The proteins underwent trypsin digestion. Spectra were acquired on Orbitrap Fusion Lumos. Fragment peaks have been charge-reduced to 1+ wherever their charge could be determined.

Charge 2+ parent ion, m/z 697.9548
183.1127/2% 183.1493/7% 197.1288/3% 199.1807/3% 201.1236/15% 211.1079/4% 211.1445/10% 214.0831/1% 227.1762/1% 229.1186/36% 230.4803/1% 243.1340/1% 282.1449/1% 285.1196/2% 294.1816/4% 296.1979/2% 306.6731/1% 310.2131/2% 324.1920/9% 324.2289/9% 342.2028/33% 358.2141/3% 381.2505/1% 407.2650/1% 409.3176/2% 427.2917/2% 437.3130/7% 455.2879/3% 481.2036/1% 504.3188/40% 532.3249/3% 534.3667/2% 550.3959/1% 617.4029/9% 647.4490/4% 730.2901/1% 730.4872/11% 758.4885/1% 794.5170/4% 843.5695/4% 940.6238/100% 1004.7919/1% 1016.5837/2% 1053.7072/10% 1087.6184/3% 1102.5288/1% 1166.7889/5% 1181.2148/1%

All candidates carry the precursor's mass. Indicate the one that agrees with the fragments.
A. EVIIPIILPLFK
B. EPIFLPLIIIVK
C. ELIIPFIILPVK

Result: A, EVIIPIILPLFK.

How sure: 0.99
Fragment annotation: 183.15 int. IP-CO | 199.18 int. II-CO | 201.12 a2 | 211.11 b2-H2O | 211.14 int. IP | 227.18 int. II | 229.12 b2 | 294.18 y2 | 324.19 b3-H2O | 324.23 int. IIP | 342.20 b3 | 358.21 int. PLF | 407.27 y3 | 427.29 a4 | 437.31 int. IIPI | 455.29 b4 | 504.32 y4 | 534.37 int. PIILP | 617.40 y5 | 647.45 int. PIILPL | 730.49 y6 | 843.57 y7 | 940.62 y8 | 1053.71 y9 | 1166.79 y10